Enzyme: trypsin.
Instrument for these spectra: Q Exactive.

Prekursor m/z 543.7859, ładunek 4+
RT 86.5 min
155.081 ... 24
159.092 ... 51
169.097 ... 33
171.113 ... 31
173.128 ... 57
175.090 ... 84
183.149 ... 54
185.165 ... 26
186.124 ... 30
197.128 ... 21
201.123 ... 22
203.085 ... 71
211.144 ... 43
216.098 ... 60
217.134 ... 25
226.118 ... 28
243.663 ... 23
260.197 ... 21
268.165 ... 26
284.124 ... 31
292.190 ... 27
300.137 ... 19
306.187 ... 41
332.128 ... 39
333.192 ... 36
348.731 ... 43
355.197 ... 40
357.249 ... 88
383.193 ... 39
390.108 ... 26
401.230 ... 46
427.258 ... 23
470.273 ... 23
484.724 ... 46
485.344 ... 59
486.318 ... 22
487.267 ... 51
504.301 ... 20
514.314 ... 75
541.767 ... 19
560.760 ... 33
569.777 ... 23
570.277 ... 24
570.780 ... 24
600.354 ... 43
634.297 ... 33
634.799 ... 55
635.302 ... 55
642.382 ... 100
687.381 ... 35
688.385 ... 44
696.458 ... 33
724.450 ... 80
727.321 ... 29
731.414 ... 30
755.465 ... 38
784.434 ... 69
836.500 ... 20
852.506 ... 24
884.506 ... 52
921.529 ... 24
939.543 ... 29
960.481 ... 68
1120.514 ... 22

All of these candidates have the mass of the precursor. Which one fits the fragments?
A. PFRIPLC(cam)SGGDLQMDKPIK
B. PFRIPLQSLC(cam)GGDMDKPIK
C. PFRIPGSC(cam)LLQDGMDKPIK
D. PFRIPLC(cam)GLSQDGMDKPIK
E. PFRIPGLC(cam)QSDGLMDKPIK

The answer is B, PFRIPLQSLC(cam)GGDMDKPIK.

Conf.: near certain, 99%
Annotation: y_2+ 260.197 | y_3+ 357.249 | y_4+ 485.344 | y_6+ 731.414 | y_9+ 960.481 | y_10+ 1120.514 | y_10++ 560.760 | b_3+ 401.230 | b_4+ 514.314 | b_5++ 306.187 | b_6+ 724.450 | b_7+ 852.506 | b_8+ 939.543 | b_8++ 470.273 | b_8-H2O+ 921.529 | a_2+ 217.134 | a_4+ 486.318 | a_6+ 696.458 | internal C(cam)GGD 390.108